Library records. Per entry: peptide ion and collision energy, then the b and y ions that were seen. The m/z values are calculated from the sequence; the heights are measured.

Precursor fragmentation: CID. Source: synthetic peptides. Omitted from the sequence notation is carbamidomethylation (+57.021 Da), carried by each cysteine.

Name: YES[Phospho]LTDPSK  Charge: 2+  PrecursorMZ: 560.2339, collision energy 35
223.616 16 y(4)++
234.145 6 y(2)
293.113 41 b(2)
331.198 100 y(3)
446.225 24 y(4)
460.112 11 b(3)
478.702 6 y(8)++
547.272 35 y(5)
573.196 1 b(4)
660.356 12 y(6)
674.243 8 b(5)
789.270 46 b(6)
827.355 52 y(7)
956.397 4 y(8)
973.355 2 b(8)

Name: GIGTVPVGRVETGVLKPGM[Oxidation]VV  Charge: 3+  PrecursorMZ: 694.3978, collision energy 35
428.250 8 b(5)
508.794 1 y(10)++
518.264 4 y(5)
533.306 1 b(11)++
583.830 2 b(12)++
612.341 2 b(13)++
622.850 1 y(12)++
624.372 1 b(7)
646.359 9 y(6)
661.875 6 b(14)++
718.417 6 b(15)++
729.411 2 y(14)++
759.443 7 y(7)
782.464 6 b(16)++
827.471 100 y(16)++
858.512 1 y(8)
877.006 10 y(17)++
915.533 2 y(9)
927.529 1 y(18)++
933.019 7 b(19)++
956.040 10 y(19)++
982.554 4 b(20)++

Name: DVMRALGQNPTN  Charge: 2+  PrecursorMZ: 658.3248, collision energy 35
234.108 3 y(2)
331.161 49 y(3)
445.204 63 y(4)
493.248 6 b(9)++
502.244 9 b(4)
541.774 54 b(10)++
551.277 17 y(10)++
573.263 26 y(5)
592.298 49 b(11)++
600.811 3 y(11)++
630.284 66 y(6)
686.365 83 b(6)
743.368 29 y(7)
814.405 9 y(8)
871.445 100 b(8)
970.506 6 y(9)
985.488 91 b(9)
1183.589 6 b(11)

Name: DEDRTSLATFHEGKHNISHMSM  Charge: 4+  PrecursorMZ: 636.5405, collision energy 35
237.090 8 y(2)
360.104 1 b(3)
368.131 3 y(3)
410.178 1 y(7)++
444.707 2 b(8)++
469.880 9 y(12)+++
478.707 7 y(8)++
487.220 2 b(13)+++
495.230 3 b(9)++
505.190 5 y(4)
516.205 2 b(4)
518.903 4 y(13)+++
529.918 3 b(14)+++
542.755 3 y(9)++
552.585 5 y(14)+++
568.765 3 b(10)++
571.266 20 y(10)++
575.604 12 b(15)+++
576.264 14 y(15)+++
592.222 16 y(5)
613.959 7 y(16)+++
617.253 2 b(5)
651.313 8 b(17)+++
676.652 1 y(18)+++
680.324 3 b(18)+++
701.815 13 b(12)++
704.285 18 b(6)
705.306 8 y(6)
726.010 100 b(19)+++
728.686 3 y(19)+++
730.326 3 b(13)++
767.028 2 y(20)+++
769.691 85 b(20)+++
777.851 7 y(13)++
794.374 20 b(14)++
798.701 40 b(21)+++
810.043 1 y(21)+++
817.369 6 b(7)
819.349 7 y(7)
828.375 8 y(14)++
862.903 1 b(15)++
863.893 4 y(15)++
888.406 6 b(8)
920.435 1 y(16)++
956.408 2 y(8)
976.466 1 b(17)++
989.453 4 b(9)
1136.522 5 b(10)